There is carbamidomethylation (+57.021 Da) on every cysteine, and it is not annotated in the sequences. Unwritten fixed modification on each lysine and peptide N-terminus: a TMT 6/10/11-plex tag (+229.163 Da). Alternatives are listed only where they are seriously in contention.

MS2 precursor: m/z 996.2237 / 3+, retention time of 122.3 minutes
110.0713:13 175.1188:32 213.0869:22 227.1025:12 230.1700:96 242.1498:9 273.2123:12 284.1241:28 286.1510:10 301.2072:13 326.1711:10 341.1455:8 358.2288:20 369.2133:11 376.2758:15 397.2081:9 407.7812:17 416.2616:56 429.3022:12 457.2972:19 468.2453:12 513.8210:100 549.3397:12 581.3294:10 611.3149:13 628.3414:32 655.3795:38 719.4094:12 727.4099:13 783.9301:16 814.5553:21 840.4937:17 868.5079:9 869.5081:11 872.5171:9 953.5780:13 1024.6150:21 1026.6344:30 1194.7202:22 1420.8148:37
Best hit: AGVKPDAPDQEPEGLALLVPDIQR
Est. probability: 99%
PTMs: only the fixed ones; Formula: C127[13C]8H222N32[15N]2O41; Calculated monoisotopic mass: 2985.6541 Da; Error: -1.6 ppm; Share of listed intensity explained: 92%; Protein: Dual E2 ubiquitin-conjugating enzyme/E3 ubiquitin-protein ligase BIRC6 (Birc6, O88738); Taxon: Mus musculus; Order not shown by the fragments: P5-D6, P12-L15, P20-D21, I22-Q23
Assigned peaks: 513.8210 is b6++; 230.1700 is cleaved tag; 416.2616 is y3; 655.3795 is b9++; 1420.8148 is y13; 628.3414 is y5; 175.1188 is y1; 1026.6344 is b6; 284.1241 is int(PDA); 1194.7202 is b8; 213.0869 is int(PD); 814.5553 is b4; 1024.6150 is y9; 358.2288 is b2; 457.2972 is b3; 407.7812 is b4++; 840.4937 is y7; 783.9301 is b11++; 301.2072 is b1; 727.4099 is y6; 611.3149 is y5-NH3; 953.5780 is y8; 273.2123 is a1; 227.1025 is int(EP); 429.3022 is a3; 468.2453 is int(PEGLA); 549.3397 is b7++; 719.4094 is b10++; 581.3294 is int(PEGLAL); 286.1510 is y2-NH3; 326.1711 is int(PDI); 242.1498 is int(IQ); 397.2081 is int(PEGL); 341.1455 is int(PDQ)

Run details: Material from Mus musculus was analysed. The sample: strain: C57BL/6J background; material: hippocampus; time: postnatal day 20; extract: total proteome (phospho-enrichment flow-through), high-pH reversed-phase fraction; tmt mix: 5 control and 5 Ndr1/2 double knockout hippocampi; fraction: high-pH fraction 4. Protein cleavage by trypsin. The peptide ions were fragmented by HCD; the mass spectrometer was Orbitrap Eclipse.